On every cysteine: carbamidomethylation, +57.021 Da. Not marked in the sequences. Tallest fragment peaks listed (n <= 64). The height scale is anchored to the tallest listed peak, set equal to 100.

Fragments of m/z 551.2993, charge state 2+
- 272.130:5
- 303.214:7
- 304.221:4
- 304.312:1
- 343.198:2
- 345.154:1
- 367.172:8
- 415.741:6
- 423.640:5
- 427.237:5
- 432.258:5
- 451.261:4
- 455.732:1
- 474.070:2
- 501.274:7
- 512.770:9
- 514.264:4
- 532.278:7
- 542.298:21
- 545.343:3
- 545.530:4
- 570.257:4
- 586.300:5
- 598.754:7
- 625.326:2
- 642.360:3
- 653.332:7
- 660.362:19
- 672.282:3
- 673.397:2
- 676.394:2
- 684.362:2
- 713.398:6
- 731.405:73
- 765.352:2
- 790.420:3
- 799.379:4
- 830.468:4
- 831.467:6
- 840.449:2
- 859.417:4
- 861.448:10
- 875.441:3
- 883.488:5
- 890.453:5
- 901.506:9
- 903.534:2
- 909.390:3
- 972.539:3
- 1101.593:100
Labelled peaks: parent at 1101.593 | y6 at 731.405 | parent-H2O++ at 542.298 | y5 at 660.362 | y8 at 901.506 | y2 at 303.214 | y6-H2O at 713.398 | y7++ at 415.741 | y8-H2O at 883.488 | y3 at 432.258 | y7 at 830.468 | y8++ at 451.261 | b8 at 799.379 | internal DLER at 514.264 | y4 at 545.343 | y9 at 972.539 | y5-H2O at 642.360
Peptide call: EAAVADLERK
Assignment confidence: confident
Modified residues: none
Calculated monoisotopic mass: 1100.5826 Da
Error: +1.3 ppm
Explained intensity: 67%
Cleavages seen: 8 of 9
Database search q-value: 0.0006
Protein match: Uncharacterized protein (CHLRE_18g749797v5, A0A2K3CNK3)
Position in protein: 1747-1756
Observed mass: 1100.584 Da
Order not fixed by the main ion series: R9-K10

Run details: Species sampled: Chlamydomonas reinhardtii. Sample details: material: purified mitochondria; extract: immunoprecipitation eluate. Digestion protease: trypsin. The spectra were recorded on Q Exactive.